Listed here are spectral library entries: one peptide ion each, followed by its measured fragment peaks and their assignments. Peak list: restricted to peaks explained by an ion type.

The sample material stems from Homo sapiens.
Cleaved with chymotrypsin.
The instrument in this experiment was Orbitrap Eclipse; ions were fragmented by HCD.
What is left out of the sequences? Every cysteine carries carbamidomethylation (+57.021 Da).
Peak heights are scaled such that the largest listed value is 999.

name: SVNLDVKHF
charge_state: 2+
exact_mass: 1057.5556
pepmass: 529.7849
moz:120.081 | I:349 | assignment:imm(F)
moz:159.113 | I:999 | assignment:a2
moz:166.086 | I:233 | assignment:y1
moz:187.108 | I:296 | assignment:b2
moz:301.153 | I:149 | assignment:b3
moz:303.146 | I:441 | assignment:y2
moz:343.162 | I:132 | assignment:internal-NLD
moz:431.242 | I:138 | assignment:y3
moz:436.736 | I:92 | assignment:y7++
moz:442.231 | I:77 | assignment:internal-VNLD
moz:645.343 | I:232 | assignment:y5
moz:758.427 | I:123 | assignment:y6
moz:872.471 | I:297 | assignment:y7
Assignment confidence: near certain, 99%

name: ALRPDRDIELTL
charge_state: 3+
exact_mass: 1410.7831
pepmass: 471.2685
moz:132.102 | I:468 | assignment:y1
moz:157.133 | I:82 | assignment:a2
moz:185.127 | I:34 | assignment:b2
moz:215.139 | I:55 | assignment:y2-H2O
moz:341.231 | I:45 | assignment:b3
moz:412.723 | I:204 | assignment:b7++
moz:469.264 | I:71 | assignment:b8++
moz:525.278 | I:44 | assignment:b9-NH3++
moz:533.787 | I:999 | assignment:b9++
moz:553.310 | I:64 | assignment:b5
moz:590.329 | I:358 | assignment:b10++
moz:631.848 | I:307 | assignment:b11-H2O++
moz:640.854 | I:186 | assignment:b11++
moz:1049.535 | I:44 | assignment:b9-NH3
Assignment confidence: near certain, 99%

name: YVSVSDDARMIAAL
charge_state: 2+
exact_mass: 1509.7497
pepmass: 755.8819
moz:132.102 | I:114 | assignment:y1
moz:136.075 | I:563 | assignment:imm(Y)
moz:185.129 | I:78 | assignment:y2-H2O
moz:203.140 | I:92 | assignment:y2
moz:235.144 | I:758 | assignment:a2
moz:263.139 | I:386 | assignment:b2
moz:332.161 | I:228 | assignment:b3-H2O
moz:350.172 | I:134 | assignment:b3
moz:745.439 | I:250 | assignment:y7
moz:1062.525 | I:522 | assignment:y10
moz:1124.517 | I:79 | assignment:b10
moz:1161.596 | I:127 | assignment:y11
moz:1248.623 | I:999 | assignment:y12
moz:1308.624 | I:78 | assignment:b12
Assignment confidence: near certain, 99%

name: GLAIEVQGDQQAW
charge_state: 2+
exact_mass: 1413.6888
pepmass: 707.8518
moz:143.118 | I:155 | assignment:a2
moz:159.091 | I:253 | assignment:imm(W)
moz:171.113 | I:334 | assignment:b2
moz:205.097 | I:999 | assignment:y1
moz:242.150 | I:645 | assignment:b3
moz:276.134 | I:347 | assignment:y2
moz:301.114 | I:179 | assignment:internal-QGD
moz:314.171 | I:74 | assignment:internal-AIE
moz:327.239 | I:117 | assignment:a4
moz:355.234 | I:137 | assignment:b4
moz:357.179 | I:66 | assignment:internal-EVQ
moz:386.184 | I:75 | assignment:y3-H2O
moz:429.173 | I:220 | assignment:internal-QGDQ
moz:456.282 | I:91 | assignment:a5
moz:470.261 | I:196 | assignment:internal-IEVQ
moz:484.277 | I:194 | assignment:b5
moz:555.349 | I:68 | assignment:a6
moz:583.347 | I:145 | assignment:b6
moz:711.402 | I:63 | assignment:b7
moz:1011.506 | I:94 | assignment:b10
moz:1210.599 | I:68 | assignment:b12
Assignment confidence: near certain, 99%